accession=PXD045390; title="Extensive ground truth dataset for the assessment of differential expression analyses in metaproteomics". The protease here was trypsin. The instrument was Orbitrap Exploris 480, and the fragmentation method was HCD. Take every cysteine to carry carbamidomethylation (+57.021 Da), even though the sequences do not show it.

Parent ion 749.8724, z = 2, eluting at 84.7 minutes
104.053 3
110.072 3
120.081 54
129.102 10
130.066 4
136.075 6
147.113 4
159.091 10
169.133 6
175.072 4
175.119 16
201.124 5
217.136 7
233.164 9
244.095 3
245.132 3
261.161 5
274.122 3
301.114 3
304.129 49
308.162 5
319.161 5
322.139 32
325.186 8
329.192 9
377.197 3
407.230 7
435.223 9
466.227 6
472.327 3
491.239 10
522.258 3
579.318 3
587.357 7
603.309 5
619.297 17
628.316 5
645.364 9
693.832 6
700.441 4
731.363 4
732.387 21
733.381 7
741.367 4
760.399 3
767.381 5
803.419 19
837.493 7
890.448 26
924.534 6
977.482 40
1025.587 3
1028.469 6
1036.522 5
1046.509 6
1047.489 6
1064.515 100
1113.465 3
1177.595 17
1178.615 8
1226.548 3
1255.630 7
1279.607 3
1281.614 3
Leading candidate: SSFISSSAIQNAMR [secure, 99%]
Modifications: none
Calculated monoisotopic mass: 1497.7246 Da
Error: +3.8 ppm
Intensity explained: 68%
Bonds covered: 11 of 13
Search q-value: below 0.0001
Peak assignments: {"1064.515": "y10", "120.081": "imm F", "304.129": "b3-18", "977.482": "y9", "322.139": "b3", "890.448": "y8", "732.387": "y6", "803.419": "y7", "619.297": "y5", "1177.595": "y11", "175.119": "y1", "491.239": "y4", "233.164": "internal FI-28", "435.223": "b4", "407.230": "a4", "1047.489": "y10-17", "1046.509": "y10-18", "201.124": "internal IS", "261.161": "internal FI", "175.072": "b2", "377.197": "y3", "522.258": "b5", "104.053": "imm M"}